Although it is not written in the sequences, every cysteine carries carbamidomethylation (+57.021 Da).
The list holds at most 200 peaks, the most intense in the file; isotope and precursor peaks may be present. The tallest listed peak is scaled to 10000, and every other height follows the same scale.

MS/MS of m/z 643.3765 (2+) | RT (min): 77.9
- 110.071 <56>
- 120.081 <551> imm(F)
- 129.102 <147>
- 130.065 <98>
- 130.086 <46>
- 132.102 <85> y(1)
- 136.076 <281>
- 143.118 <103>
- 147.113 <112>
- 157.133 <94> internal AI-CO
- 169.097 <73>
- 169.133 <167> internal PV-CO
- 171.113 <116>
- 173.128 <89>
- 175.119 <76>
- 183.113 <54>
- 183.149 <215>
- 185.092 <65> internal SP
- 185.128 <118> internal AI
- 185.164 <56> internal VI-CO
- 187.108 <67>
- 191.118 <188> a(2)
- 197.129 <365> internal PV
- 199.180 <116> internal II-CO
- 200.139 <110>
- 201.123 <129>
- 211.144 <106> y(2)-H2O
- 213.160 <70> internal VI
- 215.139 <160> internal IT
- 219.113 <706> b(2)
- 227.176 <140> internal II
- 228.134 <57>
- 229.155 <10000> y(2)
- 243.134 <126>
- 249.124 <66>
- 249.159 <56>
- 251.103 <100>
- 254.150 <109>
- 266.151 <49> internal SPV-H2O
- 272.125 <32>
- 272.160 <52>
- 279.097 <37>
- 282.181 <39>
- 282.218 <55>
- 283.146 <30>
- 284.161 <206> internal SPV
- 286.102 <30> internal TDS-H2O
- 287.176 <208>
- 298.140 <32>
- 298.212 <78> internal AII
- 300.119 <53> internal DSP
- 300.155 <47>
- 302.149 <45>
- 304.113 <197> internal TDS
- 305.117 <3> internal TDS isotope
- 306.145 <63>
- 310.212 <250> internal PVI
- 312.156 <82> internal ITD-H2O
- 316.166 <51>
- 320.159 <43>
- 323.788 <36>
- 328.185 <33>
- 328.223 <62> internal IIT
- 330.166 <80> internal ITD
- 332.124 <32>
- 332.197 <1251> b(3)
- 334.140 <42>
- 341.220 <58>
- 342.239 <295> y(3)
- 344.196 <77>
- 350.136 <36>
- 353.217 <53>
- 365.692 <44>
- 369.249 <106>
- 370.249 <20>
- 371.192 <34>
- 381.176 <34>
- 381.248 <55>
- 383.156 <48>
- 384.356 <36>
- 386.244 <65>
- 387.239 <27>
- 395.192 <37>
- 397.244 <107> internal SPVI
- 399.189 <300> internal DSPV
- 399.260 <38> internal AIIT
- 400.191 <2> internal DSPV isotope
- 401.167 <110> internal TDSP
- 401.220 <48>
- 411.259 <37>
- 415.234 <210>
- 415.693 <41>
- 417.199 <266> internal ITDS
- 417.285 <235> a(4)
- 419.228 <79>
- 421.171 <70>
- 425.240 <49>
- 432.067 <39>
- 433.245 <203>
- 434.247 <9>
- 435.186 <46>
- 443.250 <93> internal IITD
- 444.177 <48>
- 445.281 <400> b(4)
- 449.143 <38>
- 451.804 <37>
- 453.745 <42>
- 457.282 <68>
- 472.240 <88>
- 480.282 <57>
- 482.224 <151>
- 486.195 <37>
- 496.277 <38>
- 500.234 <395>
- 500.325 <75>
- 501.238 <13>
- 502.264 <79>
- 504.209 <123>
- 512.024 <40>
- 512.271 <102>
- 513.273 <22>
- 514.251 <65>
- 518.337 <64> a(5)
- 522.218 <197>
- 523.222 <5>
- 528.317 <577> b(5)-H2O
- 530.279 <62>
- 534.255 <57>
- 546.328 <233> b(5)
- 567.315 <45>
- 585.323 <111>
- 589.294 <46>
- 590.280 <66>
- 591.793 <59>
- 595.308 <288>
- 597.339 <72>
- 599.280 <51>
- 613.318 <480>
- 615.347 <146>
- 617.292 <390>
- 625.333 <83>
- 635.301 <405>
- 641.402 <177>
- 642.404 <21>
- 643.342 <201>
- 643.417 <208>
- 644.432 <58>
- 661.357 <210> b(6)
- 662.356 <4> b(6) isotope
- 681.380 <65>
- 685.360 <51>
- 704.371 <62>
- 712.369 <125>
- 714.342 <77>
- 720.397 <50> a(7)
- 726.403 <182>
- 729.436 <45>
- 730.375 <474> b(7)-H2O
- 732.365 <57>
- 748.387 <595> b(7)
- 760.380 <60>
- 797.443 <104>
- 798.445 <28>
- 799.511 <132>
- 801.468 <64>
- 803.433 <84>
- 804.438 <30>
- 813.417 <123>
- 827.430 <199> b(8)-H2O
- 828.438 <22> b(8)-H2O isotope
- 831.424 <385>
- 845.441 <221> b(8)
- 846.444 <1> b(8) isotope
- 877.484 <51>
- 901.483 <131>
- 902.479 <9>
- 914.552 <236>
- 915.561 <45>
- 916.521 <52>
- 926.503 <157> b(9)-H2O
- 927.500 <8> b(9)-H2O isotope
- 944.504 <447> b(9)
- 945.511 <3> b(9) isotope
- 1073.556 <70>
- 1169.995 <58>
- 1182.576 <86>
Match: FAIITDSPVIPL
Confidence: 99%
Modified residues: none | Precursor mass error: +4.3 ppm | Share of listed intensity explained: 63% | Bond coverage: 10 of 11 | Measured neutral mass: 1284.738 Da | Residues whose order the peaks leave open: F1-A2

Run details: For digestion, trypsin was used. Mass spectrometer used: Orbitrap Exploris 480.